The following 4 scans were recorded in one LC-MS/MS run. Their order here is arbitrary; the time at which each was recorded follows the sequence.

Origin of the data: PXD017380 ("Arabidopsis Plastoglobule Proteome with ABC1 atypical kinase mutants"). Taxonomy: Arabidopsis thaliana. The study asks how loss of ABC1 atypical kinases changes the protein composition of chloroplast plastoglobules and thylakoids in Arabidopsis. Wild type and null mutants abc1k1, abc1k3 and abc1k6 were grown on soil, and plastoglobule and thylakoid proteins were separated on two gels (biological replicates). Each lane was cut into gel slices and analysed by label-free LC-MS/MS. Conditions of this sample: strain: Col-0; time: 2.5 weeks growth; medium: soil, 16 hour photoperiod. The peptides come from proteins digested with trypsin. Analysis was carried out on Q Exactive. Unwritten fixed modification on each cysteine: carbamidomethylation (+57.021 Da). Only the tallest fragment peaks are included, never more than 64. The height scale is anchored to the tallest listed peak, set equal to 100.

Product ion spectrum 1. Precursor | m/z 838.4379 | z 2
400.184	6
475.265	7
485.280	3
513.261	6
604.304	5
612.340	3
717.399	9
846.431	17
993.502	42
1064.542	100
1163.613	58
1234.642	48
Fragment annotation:
m/z 475.265: y4
m/z 604.304: y5
m/z 717.399: y6
m/z 846.431: y7
m/z 993.502: y8
m/z 1064.542: y9
m/z 1163.613: y10
m/z 1234.642: y11
m/z 513.261: b5
m/z 612.340: b6
m/z 400.184: int. AEQA
Assignment: LAEQAVAFELEATQR, confident
RT: 37.7 min

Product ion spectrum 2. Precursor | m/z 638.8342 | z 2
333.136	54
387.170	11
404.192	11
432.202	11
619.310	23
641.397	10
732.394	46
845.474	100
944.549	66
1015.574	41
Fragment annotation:
m/z 619.310: y5
m/z 732.394: y6
m/z 845.474: y7
m/z 944.549: y8
Assignment: M(ox)NAVLLSEDIR, confident
RT: 32.9 min

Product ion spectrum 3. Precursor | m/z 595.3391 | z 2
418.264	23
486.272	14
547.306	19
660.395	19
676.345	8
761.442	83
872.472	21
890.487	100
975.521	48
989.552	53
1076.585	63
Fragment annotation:
m/z 418.264: y4
m/z 547.306: y5
m/z 660.395: y6
m/z 761.442: y7
m/z 890.487: y8
m/z 989.552: y9
m/z 1076.585: y10
m/z 872.472: y8-H2O
m/z 486.272: y9-H2O²⁺
Assignment: LSVETLEALSK, confident
RT: 37.4 min

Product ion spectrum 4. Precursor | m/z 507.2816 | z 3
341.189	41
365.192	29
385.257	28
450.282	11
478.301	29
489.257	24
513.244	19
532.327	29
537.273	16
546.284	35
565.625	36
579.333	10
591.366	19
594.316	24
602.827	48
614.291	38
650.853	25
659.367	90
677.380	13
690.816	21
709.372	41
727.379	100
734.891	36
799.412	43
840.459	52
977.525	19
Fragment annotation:
m/z 341.189: y3
m/z 513.244: y5
m/z 614.291: y6
m/z 727.379: y7
m/z 840.459: y8
m/z 977.525: y9
m/z 489.257: y9²⁺
m/z 546.284: y10²⁺
m/z 602.827: y11²⁺
m/z 659.367: y12²⁺
m/z 709.372: y7-H2O
m/z 537.273: y10-H2O²⁺
m/z 594.316: y11-NH3²⁺
m/z 650.853: y12-NH3²⁺
m/z 365.192: int. LNH
Assignment: TTLLNHILTGDHGK, confident
RT: 30.8 min